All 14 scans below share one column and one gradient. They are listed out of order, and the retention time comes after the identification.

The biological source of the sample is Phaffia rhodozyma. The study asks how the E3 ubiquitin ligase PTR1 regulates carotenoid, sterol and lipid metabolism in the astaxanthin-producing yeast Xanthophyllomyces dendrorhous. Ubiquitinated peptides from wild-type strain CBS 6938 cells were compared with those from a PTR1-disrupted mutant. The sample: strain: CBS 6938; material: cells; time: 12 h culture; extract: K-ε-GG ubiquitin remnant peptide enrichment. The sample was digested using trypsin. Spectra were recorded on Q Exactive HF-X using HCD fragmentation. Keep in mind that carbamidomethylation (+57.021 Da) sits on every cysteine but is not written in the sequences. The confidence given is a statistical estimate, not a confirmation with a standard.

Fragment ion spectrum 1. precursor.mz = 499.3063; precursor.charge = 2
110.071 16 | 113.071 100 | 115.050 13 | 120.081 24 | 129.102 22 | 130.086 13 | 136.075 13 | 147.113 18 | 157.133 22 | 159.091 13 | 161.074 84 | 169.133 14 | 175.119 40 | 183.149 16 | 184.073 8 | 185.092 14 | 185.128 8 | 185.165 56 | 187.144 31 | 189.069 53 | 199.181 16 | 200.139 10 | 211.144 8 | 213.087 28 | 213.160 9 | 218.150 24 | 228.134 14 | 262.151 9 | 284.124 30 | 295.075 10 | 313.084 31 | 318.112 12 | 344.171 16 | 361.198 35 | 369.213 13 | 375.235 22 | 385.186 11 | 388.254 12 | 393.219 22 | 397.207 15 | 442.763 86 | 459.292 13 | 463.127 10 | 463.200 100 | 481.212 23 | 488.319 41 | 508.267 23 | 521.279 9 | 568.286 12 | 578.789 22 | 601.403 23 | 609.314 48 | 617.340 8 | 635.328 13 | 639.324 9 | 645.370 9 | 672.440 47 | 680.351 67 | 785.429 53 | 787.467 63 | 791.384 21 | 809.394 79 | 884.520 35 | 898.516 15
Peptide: IPDALLISR (0.99)
Fragment assignments: 175.119 y1 | 183.149 a2 | 211.144 b2 | 262.151 y2 | 284.124 internal-PDA | 369.213 a4 | 375.235 y3 | 397.207 b4 | 442.763 y8++ | 488.319 y4 | 601.403 y5 | 672.440 y6 | 787.467 y7 | 884.520 y8
Looks chimeric with: GMEATFWR/2 at m/z 499.23, with 189.069 b2 | 318.112 b3 | 361.198 y2 | 508.267 y3 | 609.314 y4 | 680.351 y5 | 809.394 y6
RT (min): 71.0

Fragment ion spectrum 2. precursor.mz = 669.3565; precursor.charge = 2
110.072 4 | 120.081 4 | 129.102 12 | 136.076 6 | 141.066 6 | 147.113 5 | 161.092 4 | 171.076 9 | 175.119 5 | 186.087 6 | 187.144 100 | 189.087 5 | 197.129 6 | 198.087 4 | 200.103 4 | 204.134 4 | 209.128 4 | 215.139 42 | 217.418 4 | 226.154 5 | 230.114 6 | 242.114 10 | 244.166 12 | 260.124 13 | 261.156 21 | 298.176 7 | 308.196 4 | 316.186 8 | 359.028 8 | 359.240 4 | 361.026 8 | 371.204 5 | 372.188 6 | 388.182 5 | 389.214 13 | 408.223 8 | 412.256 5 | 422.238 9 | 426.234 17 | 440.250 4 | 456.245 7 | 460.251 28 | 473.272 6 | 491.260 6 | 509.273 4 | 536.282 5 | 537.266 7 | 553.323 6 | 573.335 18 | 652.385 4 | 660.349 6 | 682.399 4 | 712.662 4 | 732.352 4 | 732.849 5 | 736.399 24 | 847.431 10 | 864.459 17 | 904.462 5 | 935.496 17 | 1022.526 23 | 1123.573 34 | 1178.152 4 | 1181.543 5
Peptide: TLTSAQYLAQGGK (0.99)
Fragment assignments: 129.102 y1-H2O | 136.076 imm. Y | 147.113 y1 | 161.092 internal-TS-CO | 171.076 internal-TS-H2O | 186.087 internal-QG | 187.144 a2 | 189.087 internal-TS | 197.129 b2-H2O | 200.103 internal-AQ | 204.134 y2 | 215.139 b2 | 242.114 internal-TSA-H2O | 260.124 internal-TSA | 261.156 y3 | 298.176 b3-H2O | 316.186 b3 | 371.204 y4-H2O | 372.188 y4-NH3 | 388.182 internal-TSAQ | 389.214 y4 | 456.245 b5-H2O | 460.251 y5 | 573.335 y6 | 660.349 precursor-H2O++ | 736.399 y7 | 847.431 y8-NH3 | 864.459 y8 | 935.496 y9 | 1022.526 y10 | 1123.573 y11
RT (min): 45.9

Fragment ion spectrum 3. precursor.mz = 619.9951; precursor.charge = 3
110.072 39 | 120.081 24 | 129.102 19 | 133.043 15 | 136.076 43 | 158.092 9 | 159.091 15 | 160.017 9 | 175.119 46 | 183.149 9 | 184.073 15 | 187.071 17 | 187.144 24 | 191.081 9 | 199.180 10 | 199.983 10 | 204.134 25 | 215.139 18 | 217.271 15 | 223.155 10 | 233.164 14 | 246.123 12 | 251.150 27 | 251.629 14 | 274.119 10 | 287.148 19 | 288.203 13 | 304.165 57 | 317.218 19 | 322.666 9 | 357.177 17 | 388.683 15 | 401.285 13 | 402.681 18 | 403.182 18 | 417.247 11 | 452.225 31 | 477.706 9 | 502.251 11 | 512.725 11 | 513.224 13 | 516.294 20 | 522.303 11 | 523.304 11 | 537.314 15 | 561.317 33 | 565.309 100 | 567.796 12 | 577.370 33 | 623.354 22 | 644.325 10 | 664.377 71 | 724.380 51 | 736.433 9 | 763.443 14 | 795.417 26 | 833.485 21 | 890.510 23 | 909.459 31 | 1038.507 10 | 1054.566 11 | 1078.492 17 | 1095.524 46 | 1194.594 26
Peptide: HLSNIVVGENAYCLIR (0.99)
Fragment assignments: 110.072 imm. H | 133.043 imm. C(cam) | 136.076 imm. Y | 158.092 y1-NH3 | 175.119 y1 | 187.071 internal-GE | 223.155 a2 | 251.150 b2 | 274.119 internal-CL | 288.203 y2 | 401.285 y3 | 452.225 b4 | 537.314 a5 | 561.317 y4 | 565.309 b5 | 567.796 b11++ | 664.377 b6 | 724.380 y5 | 763.443 b7 | 795.417 y6 | 909.459 y7 | 1038.507 y8 | 1078.492 y9-NH3 | 1095.524 y9 | 1194.594 y10
RT (min): 81.3

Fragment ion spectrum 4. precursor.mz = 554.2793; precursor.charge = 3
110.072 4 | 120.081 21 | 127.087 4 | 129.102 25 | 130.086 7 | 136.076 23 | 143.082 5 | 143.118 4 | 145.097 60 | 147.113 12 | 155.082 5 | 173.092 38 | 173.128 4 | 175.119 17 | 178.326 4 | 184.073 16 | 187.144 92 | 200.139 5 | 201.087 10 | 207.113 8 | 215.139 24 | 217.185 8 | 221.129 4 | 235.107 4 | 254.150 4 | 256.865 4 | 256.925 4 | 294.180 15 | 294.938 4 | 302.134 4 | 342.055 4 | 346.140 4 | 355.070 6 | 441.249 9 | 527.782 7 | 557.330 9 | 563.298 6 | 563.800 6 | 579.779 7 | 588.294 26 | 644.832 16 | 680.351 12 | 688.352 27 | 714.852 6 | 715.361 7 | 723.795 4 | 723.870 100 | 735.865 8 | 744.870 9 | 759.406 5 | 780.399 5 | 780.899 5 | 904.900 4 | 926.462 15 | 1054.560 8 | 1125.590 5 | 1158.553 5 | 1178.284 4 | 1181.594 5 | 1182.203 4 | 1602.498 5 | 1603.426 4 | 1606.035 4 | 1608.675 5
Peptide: TAEAYAKDEQLFFK (0.99)
Fragment assignments: 120.081 imm. F | 129.102 y1-H2O | 130.086 y1-NH3 | 136.076 imm. Y | 145.097 a2 | 147.113 y1 | 155.082 b2-H2O | 173.092 b2 | 221.129 y3++ | 294.180 y2 | 302.134 b3 | 441.249 y3 | 527.782 y8++ | 563.298 y9++ | 563.800 y9++ isotope | 644.832 y10++ | 680.351 y11++ | 735.865 y12-H2O++ | 744.870 y12++ | 926.462 y7 | 1054.560 y8 | 1125.590 y9
RT (min): 73.2

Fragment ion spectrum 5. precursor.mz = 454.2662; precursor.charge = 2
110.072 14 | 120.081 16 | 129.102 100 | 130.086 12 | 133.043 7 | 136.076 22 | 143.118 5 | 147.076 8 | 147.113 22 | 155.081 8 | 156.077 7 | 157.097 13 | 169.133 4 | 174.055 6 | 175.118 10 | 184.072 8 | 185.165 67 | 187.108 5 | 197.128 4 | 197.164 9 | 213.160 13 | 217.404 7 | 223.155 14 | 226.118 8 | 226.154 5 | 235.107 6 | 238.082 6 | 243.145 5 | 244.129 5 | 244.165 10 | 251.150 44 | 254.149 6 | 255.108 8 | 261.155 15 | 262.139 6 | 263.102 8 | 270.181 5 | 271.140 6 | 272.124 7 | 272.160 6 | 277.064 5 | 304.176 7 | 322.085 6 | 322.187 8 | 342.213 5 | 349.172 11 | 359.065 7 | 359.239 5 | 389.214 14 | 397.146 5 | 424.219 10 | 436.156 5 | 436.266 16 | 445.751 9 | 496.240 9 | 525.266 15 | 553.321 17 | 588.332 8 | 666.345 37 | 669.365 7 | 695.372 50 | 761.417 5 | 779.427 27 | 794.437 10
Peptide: KLGLFSDK (0.95)
Fragment assignments: 120.081 imm. F | 129.102 y1-H2O | 130.086 y1-NH3 | 147.113 y1 | 244.129 y2-H2O | 262.139 y2 | 349.172 y3 | 445.751 precursor-NH3++ | 496.240 y4 | 666.345 y6 | 761.417 b7 | 779.427 y7
Looks chimeric with: LVGITYNK/2 at m/z 454.27, with 213.160 b2 | 261.155 y2 | 270.181 b3 | 424.219 y3 | 525.266 y4 | 695.372 y6 | 794.437 y7
RT (min): 40.7

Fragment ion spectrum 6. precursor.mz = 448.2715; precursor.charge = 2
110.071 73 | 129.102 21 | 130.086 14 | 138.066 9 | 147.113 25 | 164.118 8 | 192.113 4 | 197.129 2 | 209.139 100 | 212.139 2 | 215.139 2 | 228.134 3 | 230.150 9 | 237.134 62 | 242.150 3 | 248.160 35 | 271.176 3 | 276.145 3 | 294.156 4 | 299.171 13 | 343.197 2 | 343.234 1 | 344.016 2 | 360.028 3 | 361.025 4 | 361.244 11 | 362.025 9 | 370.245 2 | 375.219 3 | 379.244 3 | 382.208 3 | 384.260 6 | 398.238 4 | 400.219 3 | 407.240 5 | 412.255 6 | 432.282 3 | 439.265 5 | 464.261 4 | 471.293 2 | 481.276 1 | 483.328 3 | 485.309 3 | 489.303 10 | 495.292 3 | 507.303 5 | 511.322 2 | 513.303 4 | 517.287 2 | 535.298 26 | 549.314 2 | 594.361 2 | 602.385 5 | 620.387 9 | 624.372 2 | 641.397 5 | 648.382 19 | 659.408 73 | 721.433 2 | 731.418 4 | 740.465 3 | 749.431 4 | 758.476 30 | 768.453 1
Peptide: HVGIGALTK (0.99)
Fragment assignments: 110.071 imm. H | 129.102 y1-H2O | 130.086 y1-NH3 | 147.113 y1 | 197.129 internal-LT-H2O | 209.139 a2 | 215.139 internal-LT | 228.134 internal-GIG | 230.150 y2-H2O | 237.134 b2 | 242.150 internal-IGA | 248.160 y2 | 276.145 b3-H2O | 294.156 b3 | 299.171 internal-GIGA | 343.197 internal-GALT | 343.234 y3-H2O | 361.244 y3 | 375.219 b8++ | 379.244 a4 | 407.240 b4 | 432.282 y4 | 439.265 precursor-H2O++ | 464.261 b5 | 471.293 y5-H2O | 489.303 y5 | 507.303 a6 | 517.287 b6-H2O | 535.298 b6 | 602.385 y6 | 620.387 a7 | 641.397 y7-H2O | 648.382 b7 | 659.408 y7 | 721.433 a8 | 731.418 b8-H2O | 740.465 y8-H2O | 749.431 b8 | 758.476 y8
RT (min): 31.0

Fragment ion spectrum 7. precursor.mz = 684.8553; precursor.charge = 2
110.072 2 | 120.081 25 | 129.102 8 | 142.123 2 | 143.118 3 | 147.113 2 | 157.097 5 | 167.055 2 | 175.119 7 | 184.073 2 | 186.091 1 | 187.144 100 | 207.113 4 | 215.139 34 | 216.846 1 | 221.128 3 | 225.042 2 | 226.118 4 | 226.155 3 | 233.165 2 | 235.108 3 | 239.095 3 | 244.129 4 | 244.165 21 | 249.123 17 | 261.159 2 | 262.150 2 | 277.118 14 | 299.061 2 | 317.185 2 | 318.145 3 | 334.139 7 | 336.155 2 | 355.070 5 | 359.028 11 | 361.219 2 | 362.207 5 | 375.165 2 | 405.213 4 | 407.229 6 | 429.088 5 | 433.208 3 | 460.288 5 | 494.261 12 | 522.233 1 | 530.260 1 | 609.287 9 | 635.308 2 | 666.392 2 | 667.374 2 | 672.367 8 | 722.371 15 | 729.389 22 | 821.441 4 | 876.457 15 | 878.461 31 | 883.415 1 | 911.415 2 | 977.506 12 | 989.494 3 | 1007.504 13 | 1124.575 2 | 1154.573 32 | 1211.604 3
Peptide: TIFEGVIDSYPK (0.99)
Fragment assignments: 120.081 imm. F | 129.102 y1-H2O | 147.113 y1 | 157.097 internal-GV | 187.144 a2 | 215.139 b2 | 226.155 y2-H2O | 233.165 internal-IF-CO | 244.165 y2 | 249.123 internal-FE-CO | 261.159 internal-IF | 277.118 internal-FE | 334.139 internal-FEG | 362.207 b3 | 407.229 y3 | 433.208 internal-FEGV | 494.261 y4 | 530.260 b5-H2O | 609.287 y5 | 722.371 y6 | 821.441 y7 | 878.461 y8 | 989.494 y9-H2O | 1007.504 y9 | 1154.573 y10
RT (min): 83.4

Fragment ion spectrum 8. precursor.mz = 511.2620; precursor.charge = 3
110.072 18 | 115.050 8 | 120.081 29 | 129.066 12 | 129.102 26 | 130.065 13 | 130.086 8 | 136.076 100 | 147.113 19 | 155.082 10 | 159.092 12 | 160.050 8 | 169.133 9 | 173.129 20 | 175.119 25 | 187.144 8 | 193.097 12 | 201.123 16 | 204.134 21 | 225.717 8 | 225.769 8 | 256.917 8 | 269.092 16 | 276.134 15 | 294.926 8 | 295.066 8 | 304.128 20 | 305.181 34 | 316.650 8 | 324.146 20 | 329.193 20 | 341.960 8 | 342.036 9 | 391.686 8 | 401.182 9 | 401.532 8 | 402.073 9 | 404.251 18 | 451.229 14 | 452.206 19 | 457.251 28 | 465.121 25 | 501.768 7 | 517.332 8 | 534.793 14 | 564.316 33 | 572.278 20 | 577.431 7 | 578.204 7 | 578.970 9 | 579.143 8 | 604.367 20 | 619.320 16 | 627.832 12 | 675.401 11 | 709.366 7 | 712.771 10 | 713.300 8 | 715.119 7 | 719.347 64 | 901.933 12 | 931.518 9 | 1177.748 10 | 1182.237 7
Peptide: GGYWHQQASLVTGK (0.99)
Fragment assignments: 110.072 imm. H | 115.050 b2 | 129.102 y1-H2O | 130.086 y1-NH3 | 136.076 imm. Y | 147.113 y1 | 159.092 imm. W | 204.134 y2 | 305.181 y3 | 404.251 y4 | 452.206 internal-WHQ | 517.332 y5 | 534.793 y10++ | 604.367 y6 | 619.320 y11-NH3++ | 627.832 y11++ | 675.401 y7 | 709.366 y12++ | 931.518 y9
RT (min): 50.4

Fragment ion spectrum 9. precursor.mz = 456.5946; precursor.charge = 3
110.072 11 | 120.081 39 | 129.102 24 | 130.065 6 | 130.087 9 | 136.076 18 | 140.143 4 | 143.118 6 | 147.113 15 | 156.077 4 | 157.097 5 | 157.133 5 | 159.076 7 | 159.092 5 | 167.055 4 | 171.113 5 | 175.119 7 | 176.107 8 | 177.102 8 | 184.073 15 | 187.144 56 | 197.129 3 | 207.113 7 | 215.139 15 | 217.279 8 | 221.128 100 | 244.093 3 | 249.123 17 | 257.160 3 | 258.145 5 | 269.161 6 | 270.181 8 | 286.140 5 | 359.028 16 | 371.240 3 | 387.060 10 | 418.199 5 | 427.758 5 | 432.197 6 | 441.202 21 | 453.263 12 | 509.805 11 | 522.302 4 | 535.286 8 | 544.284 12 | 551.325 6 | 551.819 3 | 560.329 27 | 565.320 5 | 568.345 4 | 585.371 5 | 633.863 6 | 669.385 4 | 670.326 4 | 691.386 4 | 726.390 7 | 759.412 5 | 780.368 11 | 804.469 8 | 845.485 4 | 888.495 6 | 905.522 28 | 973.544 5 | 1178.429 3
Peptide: TFTLTLRPYQK (0.99)
Fragment assignments: 120.081 imm. F | 129.102 y1-H2O | 130.087 y1-NH3 | 136.076 imm. Y | 147.113 y1 | 187.144 internal-TL-CO | 197.129 internal-TL-H2O | 215.139 internal-TL | 221.128 a2 | 249.123 b2 | 257.160 y2-H2O | 258.145 y2-NH3 | 371.240 internal-TLR | 453.263 y7++ | 509.805 y8++ | 535.286 y4 | 551.325 y9-H2O++ | 551.819 y9-NH3++ | 560.329 y9++ | 633.863 y10++ | 691.386 y5 | 804.469 y6 | 888.495 y7-NH3 | 905.522 y7
RT (min): 69.5

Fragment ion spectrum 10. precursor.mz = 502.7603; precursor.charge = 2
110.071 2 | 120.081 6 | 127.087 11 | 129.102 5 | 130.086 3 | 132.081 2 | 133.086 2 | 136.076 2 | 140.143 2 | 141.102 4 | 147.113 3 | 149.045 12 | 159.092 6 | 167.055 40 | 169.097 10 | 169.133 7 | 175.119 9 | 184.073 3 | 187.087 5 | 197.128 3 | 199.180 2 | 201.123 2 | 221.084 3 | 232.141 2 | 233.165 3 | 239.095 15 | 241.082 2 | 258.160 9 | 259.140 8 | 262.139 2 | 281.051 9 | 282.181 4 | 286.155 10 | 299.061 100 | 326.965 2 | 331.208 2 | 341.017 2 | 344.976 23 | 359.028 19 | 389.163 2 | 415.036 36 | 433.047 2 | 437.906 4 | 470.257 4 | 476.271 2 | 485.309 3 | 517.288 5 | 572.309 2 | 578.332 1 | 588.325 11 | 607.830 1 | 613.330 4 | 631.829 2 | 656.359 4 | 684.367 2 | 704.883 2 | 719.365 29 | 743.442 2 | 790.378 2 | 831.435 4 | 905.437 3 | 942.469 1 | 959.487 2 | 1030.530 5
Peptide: VWMAWVGR (0.99)
Fragment assignments: 159.092 imm. W | 175.119 y1 | 232.141 y2 | 258.160 a2 | 286.155 b2 | 331.208 y3 | 517.288 y4 | 588.325 y5 | 719.365 y6 | 905.437 y7
Looks chimeric with: VPPAIAQFAHTLDK/3 at m/z 503.28, with 147.113 y1 | 197.128 b2 | 262.139 y2 | 476.271 y4 | 613.330 y5 | 684.367 y6 | 831.435 y7 | 959.487 y8 | 1030.530 y9
RT (min): 83.7

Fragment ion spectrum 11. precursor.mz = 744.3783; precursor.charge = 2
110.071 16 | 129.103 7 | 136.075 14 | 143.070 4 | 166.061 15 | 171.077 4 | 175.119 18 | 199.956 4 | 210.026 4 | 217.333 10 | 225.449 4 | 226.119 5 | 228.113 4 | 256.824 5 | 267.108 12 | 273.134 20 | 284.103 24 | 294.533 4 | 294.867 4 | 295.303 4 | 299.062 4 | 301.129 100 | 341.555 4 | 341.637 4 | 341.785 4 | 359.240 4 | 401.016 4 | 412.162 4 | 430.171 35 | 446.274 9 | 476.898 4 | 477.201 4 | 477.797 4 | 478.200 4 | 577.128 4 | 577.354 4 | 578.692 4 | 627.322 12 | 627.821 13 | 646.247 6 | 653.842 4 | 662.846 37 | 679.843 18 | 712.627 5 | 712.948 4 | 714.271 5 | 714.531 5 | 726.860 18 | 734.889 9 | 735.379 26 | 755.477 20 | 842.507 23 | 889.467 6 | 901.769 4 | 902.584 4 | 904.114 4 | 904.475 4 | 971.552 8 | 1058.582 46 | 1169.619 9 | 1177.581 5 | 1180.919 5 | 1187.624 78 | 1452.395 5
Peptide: YHESESPVISAIR (0.99)
Fragment assignments: 110.071 imm. H | 136.075 imm. Y | 175.119 y1 | 267.108 internal-HE | 273.134 a2 | 301.129 b2 | 359.240 y3 | 412.162 b3-H2O | 430.171 b3 | 446.274 y4 | 646.247 b5 | 653.842 y12-H2O++ | 662.846 y12++ | 735.379 precursor-H2O++ | 755.477 y7 | 842.507 y8 | 971.552 y9 | 1058.582 y10 | 1169.619 y11-H2O | 1187.624 y11
RT (min): 50.0

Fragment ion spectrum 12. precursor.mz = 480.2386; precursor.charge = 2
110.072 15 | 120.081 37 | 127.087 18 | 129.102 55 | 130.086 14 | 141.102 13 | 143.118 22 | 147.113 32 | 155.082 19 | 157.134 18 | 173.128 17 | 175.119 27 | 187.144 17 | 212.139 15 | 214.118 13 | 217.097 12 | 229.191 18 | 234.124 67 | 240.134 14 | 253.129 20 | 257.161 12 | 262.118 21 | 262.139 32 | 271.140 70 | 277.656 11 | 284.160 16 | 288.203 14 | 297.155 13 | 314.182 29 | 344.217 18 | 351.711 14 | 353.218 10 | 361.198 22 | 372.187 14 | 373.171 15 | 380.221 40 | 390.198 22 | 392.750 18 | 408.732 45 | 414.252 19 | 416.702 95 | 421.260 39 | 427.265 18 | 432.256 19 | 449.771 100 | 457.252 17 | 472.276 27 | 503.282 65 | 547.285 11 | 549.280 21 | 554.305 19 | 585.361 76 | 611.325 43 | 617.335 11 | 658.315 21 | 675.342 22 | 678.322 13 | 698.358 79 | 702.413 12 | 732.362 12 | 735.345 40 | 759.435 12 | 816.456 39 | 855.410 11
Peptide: NFSGPPGAGR (0.99)
Fragment assignments: 120.081 imm. F | 175.119 y1 | 234.124 a2 | 262.118 b2 | 277.656 y6++ | 457.252 y5 | 554.305 y6 | 611.325 y7 | 698.358 y8
RT (min): 24.8

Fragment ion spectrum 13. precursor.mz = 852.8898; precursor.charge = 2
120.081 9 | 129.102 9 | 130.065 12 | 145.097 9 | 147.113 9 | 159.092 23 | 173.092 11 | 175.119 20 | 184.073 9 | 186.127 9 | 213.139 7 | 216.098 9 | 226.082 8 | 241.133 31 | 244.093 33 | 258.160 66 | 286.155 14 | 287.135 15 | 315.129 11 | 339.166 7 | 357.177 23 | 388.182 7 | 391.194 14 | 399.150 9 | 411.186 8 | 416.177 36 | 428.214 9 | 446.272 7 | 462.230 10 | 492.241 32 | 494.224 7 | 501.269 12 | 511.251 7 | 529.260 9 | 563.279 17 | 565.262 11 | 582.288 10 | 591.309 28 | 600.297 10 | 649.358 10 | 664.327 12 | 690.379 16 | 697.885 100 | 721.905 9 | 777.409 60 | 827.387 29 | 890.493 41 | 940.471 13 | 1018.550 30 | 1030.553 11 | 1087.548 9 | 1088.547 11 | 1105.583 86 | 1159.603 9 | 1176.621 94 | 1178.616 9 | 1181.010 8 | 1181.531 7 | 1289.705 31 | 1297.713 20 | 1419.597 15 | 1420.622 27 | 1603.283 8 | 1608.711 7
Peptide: WVGDCFIYTTSNNK (0.99)
Fragment assignments: 120.081 imm. F | 129.102 y1-H2O | 147.113 y1 | 159.092 imm. W | 258.160 a2 | 286.155 b2 | 462.230 y4 | 563.279 y5 | 664.327 y6 | 827.387 y7 | 940.471 y8 | 1087.548 y9 | 1088.547 y9 isotope
Looks chimeric with: TANELASQLSVVTSER/2 at m/z 852.94, with 173.092 b2 | 175.119 y1 | 287.135 b3 | 391.194 y3 | 416.177 b4 | 492.241 y4 | 529.260 b5 | 591.309 y5 | 600.297 b6 | 690.379 y6 | 777.409 y7 | 890.493 y8 | 1018.550 y9 | 1105.583 y10 | 1176.621 y11 | 1289.705 y12
RT (min): 81.4

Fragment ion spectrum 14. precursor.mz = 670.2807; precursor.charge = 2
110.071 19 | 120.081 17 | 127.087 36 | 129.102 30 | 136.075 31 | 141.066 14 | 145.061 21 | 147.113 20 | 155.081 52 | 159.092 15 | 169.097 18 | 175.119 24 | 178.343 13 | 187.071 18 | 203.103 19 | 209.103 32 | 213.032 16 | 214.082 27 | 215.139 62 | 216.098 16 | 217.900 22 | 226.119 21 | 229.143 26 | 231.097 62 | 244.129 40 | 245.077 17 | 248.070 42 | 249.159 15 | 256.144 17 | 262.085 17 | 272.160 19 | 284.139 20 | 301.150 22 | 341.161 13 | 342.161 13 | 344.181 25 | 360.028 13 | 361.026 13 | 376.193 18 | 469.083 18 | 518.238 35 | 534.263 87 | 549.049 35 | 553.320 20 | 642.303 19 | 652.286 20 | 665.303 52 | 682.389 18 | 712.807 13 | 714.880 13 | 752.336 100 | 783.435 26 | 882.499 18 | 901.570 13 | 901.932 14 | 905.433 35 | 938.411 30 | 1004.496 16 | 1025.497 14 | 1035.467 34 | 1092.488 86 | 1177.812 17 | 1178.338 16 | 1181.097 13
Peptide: SCGPWSMGTSNR (0.99)
Fragment assignments: 159.092 imm. W | 175.119 y1 | 248.070 b2 | 341.161 internal-GPW | 376.193 y3 | 518.238 y9++ | 534.263 y5 | 665.303 y6 | 752.336 y7 | 938.411 y8 | 1035.467 y9 | 1092.488 y10
RT (min): 48.8